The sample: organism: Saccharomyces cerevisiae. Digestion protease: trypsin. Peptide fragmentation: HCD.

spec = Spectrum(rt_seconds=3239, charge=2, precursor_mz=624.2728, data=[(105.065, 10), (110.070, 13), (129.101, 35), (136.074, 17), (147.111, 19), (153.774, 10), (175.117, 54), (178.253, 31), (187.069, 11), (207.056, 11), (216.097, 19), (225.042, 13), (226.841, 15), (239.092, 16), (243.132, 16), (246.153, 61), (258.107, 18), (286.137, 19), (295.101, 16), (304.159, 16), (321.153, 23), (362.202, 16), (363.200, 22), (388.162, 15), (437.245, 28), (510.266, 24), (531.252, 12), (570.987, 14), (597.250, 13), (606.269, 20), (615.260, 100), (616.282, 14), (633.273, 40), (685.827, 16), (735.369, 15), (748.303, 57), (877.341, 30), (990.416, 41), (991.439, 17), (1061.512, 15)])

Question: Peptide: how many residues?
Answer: It contains 10 residues.

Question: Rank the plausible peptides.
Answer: QELEDAEEER - 99%

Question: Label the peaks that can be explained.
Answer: 615.260 -> b5, 748.303 -> y6, 175.117 -> y1, 990.416 -> y8, 633.273 -> y5, 877.341 -> y7, 258.107 -> b2, 304.159 -> y2, 597.250 -> b5-H2O

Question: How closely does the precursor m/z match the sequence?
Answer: Referenced to the computed m/z of 624.2729, the error is -0.2 ppm.

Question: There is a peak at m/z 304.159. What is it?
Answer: m/z 304.159, ion y2, the last 2 residues (ER), charge 1+.

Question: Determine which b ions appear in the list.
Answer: b2 and b5.